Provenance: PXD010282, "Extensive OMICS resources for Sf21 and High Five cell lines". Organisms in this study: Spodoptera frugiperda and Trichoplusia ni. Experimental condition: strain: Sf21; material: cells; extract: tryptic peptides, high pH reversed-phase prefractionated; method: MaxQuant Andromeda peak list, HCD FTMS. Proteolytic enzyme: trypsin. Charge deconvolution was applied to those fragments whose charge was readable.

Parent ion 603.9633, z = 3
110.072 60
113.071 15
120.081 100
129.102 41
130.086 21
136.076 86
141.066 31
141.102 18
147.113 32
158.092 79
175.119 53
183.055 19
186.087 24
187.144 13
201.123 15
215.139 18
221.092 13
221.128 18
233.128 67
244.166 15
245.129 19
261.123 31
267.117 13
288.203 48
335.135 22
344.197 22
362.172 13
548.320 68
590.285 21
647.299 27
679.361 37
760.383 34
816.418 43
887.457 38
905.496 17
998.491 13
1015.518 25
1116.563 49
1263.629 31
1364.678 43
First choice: NAPYTFTQAHMPYLR
ID confidence: firm, 99%
Not ruled out: none
Molecular formula: C83H120N22O22S; Explained intensity: 67%; Bonds covered: 11 of 14; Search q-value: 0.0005; Measured neutral mass: 1808.868 Da; Residues whose order the peaks leave open: N1-A2, P3-Y4, P12-Y13
Identified fragments:
y1: 175.12
y2: 288.20
y4: 548.32
y5: 679.36
y6: 816.42
y7: 887.46
y8: 1015.52
y9: 1116.56
y10: 1263.63
y11: 1364.68
b2: 186.09
y8-NH3: 998.49
a2: 158.09
internal-PY-CO: 233.13
internal-PY: 261.12
internal-PYT: 362.17
immonium H: 110.07
immonium F: 120.08
immonium Y: 136.08